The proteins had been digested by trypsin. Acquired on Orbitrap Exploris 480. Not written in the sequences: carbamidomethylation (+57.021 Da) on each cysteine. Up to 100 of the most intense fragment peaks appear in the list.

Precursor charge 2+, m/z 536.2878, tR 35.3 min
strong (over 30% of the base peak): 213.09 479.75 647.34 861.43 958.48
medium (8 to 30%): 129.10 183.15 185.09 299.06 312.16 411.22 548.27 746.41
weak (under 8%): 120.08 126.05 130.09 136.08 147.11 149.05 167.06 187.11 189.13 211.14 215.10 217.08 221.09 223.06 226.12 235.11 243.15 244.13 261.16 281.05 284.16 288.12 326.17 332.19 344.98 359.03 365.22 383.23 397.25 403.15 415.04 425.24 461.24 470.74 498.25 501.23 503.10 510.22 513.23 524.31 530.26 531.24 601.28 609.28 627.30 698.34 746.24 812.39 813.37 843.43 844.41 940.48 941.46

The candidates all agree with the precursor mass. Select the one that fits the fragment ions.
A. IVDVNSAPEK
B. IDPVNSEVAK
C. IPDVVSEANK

C, peptide IPDVVSEANK.

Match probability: 0.99
What each peak is: 129.10 = y1-18 | 130.09 = y1-17 | 147.11 = y1 | 183.15 = a2 | 185.09 = internal-PD-28 | 187.11 = internal-VS | 211.14 = b2 | 213.09 = internal-PD | 215.10 = internal-DV | 217.08 = internal-SE | 243.15 = y2-18 | 244.13 = y2-17 | 261.16 = y2 | 288.12 = internal-SEA | 312.16 = internal-PDV | 326.17 = b3 | 332.19 = y3 | 397.25 = a4 | 411.22 = internal-PDVV | 425.24 = b4 | 461.24 = y4 | 470.74 = y9-18(2+) | 479.75 = y9(2+) | 498.25 = internal-PDVVS | 524.31 = b5 | 530.26 = y5-18 | 531.24 = y5-17 | 548.27 = y5 | 627.30 = internal-PDVVSE | 647.34 = y6 | 746.41 = y7 | 861.43 = y8 | 940.48 = y9-18 | 941.46 = y9-17 | 958.48 = y9